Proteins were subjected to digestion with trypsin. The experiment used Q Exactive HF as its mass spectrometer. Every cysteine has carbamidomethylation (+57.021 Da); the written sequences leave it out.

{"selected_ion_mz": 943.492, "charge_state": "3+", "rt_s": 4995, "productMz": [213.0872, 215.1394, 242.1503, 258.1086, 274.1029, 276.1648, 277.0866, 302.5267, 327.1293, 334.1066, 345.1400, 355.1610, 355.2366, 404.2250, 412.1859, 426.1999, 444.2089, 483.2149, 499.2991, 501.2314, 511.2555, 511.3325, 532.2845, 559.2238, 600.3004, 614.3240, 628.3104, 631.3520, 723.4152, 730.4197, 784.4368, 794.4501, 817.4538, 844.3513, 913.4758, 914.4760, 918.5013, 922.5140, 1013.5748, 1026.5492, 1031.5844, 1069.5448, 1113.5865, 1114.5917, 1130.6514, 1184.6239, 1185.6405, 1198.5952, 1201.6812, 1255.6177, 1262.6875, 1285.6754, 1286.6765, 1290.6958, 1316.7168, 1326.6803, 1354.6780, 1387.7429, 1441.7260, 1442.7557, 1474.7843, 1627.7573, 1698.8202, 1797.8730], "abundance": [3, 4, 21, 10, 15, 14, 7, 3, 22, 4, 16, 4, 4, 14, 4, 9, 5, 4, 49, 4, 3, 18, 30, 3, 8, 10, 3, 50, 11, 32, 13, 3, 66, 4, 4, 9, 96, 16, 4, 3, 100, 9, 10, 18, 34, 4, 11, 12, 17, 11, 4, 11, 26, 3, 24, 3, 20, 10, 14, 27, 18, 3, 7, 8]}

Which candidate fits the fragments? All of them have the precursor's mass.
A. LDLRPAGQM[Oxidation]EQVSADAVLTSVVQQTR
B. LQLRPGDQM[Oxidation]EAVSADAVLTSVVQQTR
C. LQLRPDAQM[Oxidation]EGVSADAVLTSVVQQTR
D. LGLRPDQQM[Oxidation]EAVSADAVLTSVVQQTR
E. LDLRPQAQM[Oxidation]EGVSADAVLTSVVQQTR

C: LQLRPDAQM[Oxidation]EGVSADAVLTSVVQQTR.

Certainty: confident, 99%
Peak labels: 213.09 = PD internal | 215.14 = LT internal | 242.15 = b2 | 274.10 = SAD internal | 276.16 = y2 | 277.09 = M[Oxidation]E internal | 334.11 = M[Oxidation]EG internal | 355.24 = b3 | 404.23 = y3 | 412.19 = PDAQ internal | 511.33 = b4 | 532.28 = y4 | 614.32 = y5-NH3 | 628.31 = b11^2+ | 631.35 = y5 | 723.42 = b6 | 730.42 = y6 | 794.45 = b7 | 817.45 = y7 | 918.50 = y8 | 922.51 = b8 | 1013.57 = y9-H2O | 1031.58 = y9 | 1069.54 = b9 | 1130.65 = y10 | 1198.60 = b10 | 1201.68 = y11 | 1255.62 = b11 | 1316.72 = y12 | 1326.68 = a12 | 1354.68 = b12 | 1387.74 = y13 | 1441.73 = b13 | 1474.78 = y14 | 1627.76 = b15 | 1698.82 = b16 | 1797.87 = b17
Another precursor seems to contribute: DAASVGVTASLEGIDPAGVR (2+), giving 258.11 = b3 | 345.14 = b4 | 444.21 = b5 | 499.30 = y5 | 501.23 = b6 | 600.30 = b7 | 913.48 = y9 | 1113.59 = y11 | 1184.62 = y12 | 1285.68 = y13